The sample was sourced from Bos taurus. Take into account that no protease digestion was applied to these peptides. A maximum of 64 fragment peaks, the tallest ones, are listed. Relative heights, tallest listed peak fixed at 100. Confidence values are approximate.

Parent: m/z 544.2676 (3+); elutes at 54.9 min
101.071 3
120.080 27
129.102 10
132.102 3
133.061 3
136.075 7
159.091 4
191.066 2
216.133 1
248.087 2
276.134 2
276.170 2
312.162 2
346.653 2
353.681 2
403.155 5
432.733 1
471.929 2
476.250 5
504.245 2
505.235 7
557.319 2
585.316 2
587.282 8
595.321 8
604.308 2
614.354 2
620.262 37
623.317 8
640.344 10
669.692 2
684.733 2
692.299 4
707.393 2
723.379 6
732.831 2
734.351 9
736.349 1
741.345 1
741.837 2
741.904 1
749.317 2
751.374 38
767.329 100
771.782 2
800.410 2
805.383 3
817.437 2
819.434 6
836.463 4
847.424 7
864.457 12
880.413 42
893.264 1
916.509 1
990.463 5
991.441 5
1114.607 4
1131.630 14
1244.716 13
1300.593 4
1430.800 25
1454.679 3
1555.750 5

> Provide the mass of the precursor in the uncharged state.
(m/z − 1.00728) × 3 = 1629.781 Da.

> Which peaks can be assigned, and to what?
- 191.066: y2 +DG
- 248.087: y3 +G
- 505.235: y5 +RT
- 620.262: y6 +D
- 767.329: y7 +F
- 880.413: y8 +L
- 276.170: b2 +FK
- 476.250: b4 +EA
- 623.317: b5 +F
- 312.162: b5^2+
- 751.374: b6 +Q
- 864.457: b7 +L
- 432.733: b7^2+
- 1555.750: b13
- 749.317: y7-H2O
- 990.463: y9-H2O
- 991.441: y9-NH3
- 734.351: b6-NH3
- 595.321: a5
- 723.379: a6
- 836.463: a7
- 276.134: int. FQ
- 504.245: int. QLFD
- 101.071: imm Q
- 120.080: imm F

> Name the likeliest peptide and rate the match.
FKEAFQLFDRTGDG
Posterior probability: 99%
Also possible: none found
Apparently also in the isolation window: SNWISKVQKLSLDN, charge 3, m/z 544.63; its peaks: y1 133.061, y7 817.437, y8 916.509, y10 1131.630, y11 1244.716, y12 1430.800